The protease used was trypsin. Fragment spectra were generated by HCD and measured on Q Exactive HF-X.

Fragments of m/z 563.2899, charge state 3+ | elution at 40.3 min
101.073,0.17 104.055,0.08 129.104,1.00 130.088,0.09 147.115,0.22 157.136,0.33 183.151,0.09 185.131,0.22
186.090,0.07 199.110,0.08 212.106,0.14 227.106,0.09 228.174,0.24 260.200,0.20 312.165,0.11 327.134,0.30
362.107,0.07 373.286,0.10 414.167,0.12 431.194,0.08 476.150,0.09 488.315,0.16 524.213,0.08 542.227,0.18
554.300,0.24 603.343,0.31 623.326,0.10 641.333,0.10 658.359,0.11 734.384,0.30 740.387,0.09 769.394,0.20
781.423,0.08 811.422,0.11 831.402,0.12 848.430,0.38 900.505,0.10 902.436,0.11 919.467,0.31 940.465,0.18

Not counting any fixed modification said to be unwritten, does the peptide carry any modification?
Nope.

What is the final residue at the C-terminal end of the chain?
Lysine, symbol K.

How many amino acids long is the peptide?
It has 15 residues.

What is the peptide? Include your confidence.
KVPNDSQANMDDILK
Match confidence: very strong, 99%
Close rivals: none close

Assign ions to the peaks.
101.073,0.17[Q immonium] 104.055,0.08[M immonium] 129.104,1.00[y(1)-18] 130.088,0.09[y(1)-17] 147.115,0.22[y(1)] 157.136,0.33[n/a] 183.151,0.09[n/a] 185.131,0.22[n/a]
186.090,0.07[int AN] 199.110,0.08[n/a] 212.106,0.14[int PN] 227.106,0.09[n/a] 228.174,0.24[b(2)] 260.200,0.20[y(2)] 312.165,0.11[b(6)-18^2+] 327.134,0.30[int PND]
362.107,0.07[int MDD] 373.286,0.10[y(3)] 414.167,0.12[int PNDS] 431.194,0.08[n/a] 476.150,0.09[int NMDD] 488.315,0.16[y(4)] 524.213,0.08[n/a] 542.227,0.18[int PNDSQ]
554.300,0.24[b(5)] 603.343,0.31[y(5)] 623.326,0.10[b(6)-18] 641.333,0.10[b(6)] 658.359,0.11[n/a] 734.384,0.30[y(6)] 740.387,0.09[n/a] 769.394,0.20[b(7)]
781.423,0.08[n/a] 811.422,0.11[n/a] 831.402,0.12[y(7)-17] 848.430,0.38[y(7)] 900.505,0.10[n/a] 902.436,0.11[y(8)-17] 919.467,0.31[y(8)] 940.465,0.18[n/a]